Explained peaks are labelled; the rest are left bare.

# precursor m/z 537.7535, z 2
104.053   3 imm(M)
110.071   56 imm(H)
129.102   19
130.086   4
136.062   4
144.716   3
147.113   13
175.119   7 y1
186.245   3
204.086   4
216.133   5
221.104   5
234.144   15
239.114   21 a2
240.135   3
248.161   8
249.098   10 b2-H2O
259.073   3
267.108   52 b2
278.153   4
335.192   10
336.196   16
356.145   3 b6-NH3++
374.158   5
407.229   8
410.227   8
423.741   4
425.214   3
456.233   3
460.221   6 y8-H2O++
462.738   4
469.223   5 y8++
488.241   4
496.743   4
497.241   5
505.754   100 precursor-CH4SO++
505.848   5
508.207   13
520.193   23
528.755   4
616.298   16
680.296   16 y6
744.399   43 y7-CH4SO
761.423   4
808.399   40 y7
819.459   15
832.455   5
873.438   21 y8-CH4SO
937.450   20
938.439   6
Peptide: HEKGEM[Oxidation]TAR (confident, 99%)
Mods: oxidation on M6; Precursor error: +0.1 ppm; Explained intensity: 58%; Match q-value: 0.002; Taxon: Akkermansia muciniphila; Residues the ladder does not order: G4-A8

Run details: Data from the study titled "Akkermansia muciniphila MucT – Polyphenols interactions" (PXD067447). The biological material was derived from Akkermansia muciniphila ATCC BAA-835. Recorded for this sample: strain: MucT (ATCC BAA-835); material: cells; medium: basal medium; treatment: vehicle control; time: 21 h. Protein cleavage by trypsin. Instrument: Orbitrap Exploris 480; fragmentation: HCD.